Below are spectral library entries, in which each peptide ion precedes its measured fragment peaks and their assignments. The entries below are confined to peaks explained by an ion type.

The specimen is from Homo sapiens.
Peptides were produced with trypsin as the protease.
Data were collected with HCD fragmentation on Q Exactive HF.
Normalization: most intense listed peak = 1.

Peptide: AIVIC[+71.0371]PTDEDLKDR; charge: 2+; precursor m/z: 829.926
-----
157.134|0.13 <a2>
175.119|0.13 <y1>
185.129|0.30 <b2>
185.165|0.07 <int. IV-CO>
213.159|0.05 <int. IV>
284.197|0.57 <b3>
369.287|0.04 <a4>
387.207|0.04 <int. VIC[+71.0371]>
397.281|0.08 <b4>
531.323|0.08 <y4>
544.762|0.08 <y9^2+>
631.788|0.20 <y10^2+>
646.357|0.04 <y5>
688.330|0.04 <y11^2+>
737.861|0.04 <y12^2+>
775.401|0.09 <y6>
991.470|0.07 <y8>
1070.506|0.05 <y9-H2O>
1088.522|1.00 <y9>
1244.567|0.03 <y10-H2O>
1262.568|0.47 <y10>
1375.655|0.21 <y11>
1474.725|0.05 <y12>
-----
P(correct): 90%